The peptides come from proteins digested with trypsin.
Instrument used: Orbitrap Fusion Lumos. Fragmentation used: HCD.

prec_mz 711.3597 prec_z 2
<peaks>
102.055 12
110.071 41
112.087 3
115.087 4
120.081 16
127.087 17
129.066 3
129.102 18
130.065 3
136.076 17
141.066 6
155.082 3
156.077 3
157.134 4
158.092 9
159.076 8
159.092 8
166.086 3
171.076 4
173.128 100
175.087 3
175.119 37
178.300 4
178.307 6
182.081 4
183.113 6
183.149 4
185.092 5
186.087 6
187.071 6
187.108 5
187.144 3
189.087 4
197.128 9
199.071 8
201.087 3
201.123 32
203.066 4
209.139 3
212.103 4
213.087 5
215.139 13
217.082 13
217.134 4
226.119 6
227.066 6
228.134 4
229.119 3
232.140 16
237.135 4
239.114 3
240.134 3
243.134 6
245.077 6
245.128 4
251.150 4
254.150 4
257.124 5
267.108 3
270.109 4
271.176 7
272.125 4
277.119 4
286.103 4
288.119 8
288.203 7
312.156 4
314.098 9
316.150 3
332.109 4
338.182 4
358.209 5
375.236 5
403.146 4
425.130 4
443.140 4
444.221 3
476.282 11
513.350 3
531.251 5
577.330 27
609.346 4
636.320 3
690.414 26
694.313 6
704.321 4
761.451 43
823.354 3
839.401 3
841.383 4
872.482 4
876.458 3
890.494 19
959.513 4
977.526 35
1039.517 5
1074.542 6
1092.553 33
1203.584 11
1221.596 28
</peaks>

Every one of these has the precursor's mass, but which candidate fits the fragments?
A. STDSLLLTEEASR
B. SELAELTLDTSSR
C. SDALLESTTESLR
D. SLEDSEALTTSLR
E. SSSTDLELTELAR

Best fit: D

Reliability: 99%
What each peak is:
175.119: y1
288.203: y2
375.236: y3
476.282: y4
577.330: y5
690.414: y6
761.451: y7
890.494: y8
977.526: y9
1092.553: y10
1221.596: y11
201.123: b2
158.092: y1-NH3
271.176: y2-NH3
358.209: y3-NH3
872.482: y8-H2O
959.513: y9-H2O
1074.542: y10-H2O
1203.584: y11-H2O
183.113: b2-H2O
312.156: b3-H2O
173.128: a2
171.076: int TS-H2O
187.144: int LT-CO
189.087: int TS
197.128: int LT-H2O
199.071: int SE-H2O
201.087: int EA
203.066: int DS
215.139: int LT
217.082: int SE
227.066: int ED-H2O
243.134: int LE
245.077: int ED
270.109: int SEA-H2O
288.119: int SEA
314.098: int EDS-H2O
332.109: int EDS
403.146: int DSEA
102.055: imm E
112.087: imm R-NH3